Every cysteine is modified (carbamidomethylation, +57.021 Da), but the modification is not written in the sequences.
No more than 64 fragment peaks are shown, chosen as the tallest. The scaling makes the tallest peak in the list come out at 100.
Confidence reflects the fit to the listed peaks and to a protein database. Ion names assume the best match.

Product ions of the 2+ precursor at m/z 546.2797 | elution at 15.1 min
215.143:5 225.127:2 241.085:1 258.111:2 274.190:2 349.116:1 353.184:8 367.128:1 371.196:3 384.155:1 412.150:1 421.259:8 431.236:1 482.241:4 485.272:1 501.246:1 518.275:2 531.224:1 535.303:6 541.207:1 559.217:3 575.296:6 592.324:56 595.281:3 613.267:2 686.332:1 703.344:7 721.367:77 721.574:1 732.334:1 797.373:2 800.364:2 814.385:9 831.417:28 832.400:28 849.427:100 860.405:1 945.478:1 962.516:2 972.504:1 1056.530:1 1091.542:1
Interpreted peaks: y2 +VR at 274.190, y3 +F at 421.259, y4 +N at 535.303, y5 +G at 592.324, y6 +E at 721.367, y7 +Q at 849.427, y8 +I at 962.516, b3 +EIQ at 371.196, y4-NH3 at 518.275, y5-NH3 at 575.296, y7-H2O at 831.417, y7-NH3 at 832.400, y8-NH3 at 945.478, b2-H2O at 225.127, b3-H2O at 353.184, b7-H2O at 800.364, a2 at 215.143, internal QE at 258.111
Best candidate: EIQEGNFVR, 99%
Mods: none
Elemental formula: C47H74N14O16
Calculated monoisotopic mass: 1090.5407 Da
Precursor mass error: +3.8 ppm
Share of listed intensity explained: 87%
Cleavages seen: 7 of 8
Protein match: ATP synthase subunit alpha (atp1, A0A222AK68)
Observed mass: 1090.545 Da
Order not shown by the fragments: V8-R9

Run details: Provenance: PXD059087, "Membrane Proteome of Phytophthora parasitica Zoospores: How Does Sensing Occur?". Sample: Phytophthora nicotianae. Experimental condition: material: zoospore flagella membrane fraction; time: zoospore stage; medium: V8 liquid medium, then 2% water agar for 7 days, zoospores released in water; extract: membrane-enriched (Mem-PER), SDS-PAGE gel band in-gel tryptic digest. Digestion protease: trypsin. Acquired on timsTOF Pro.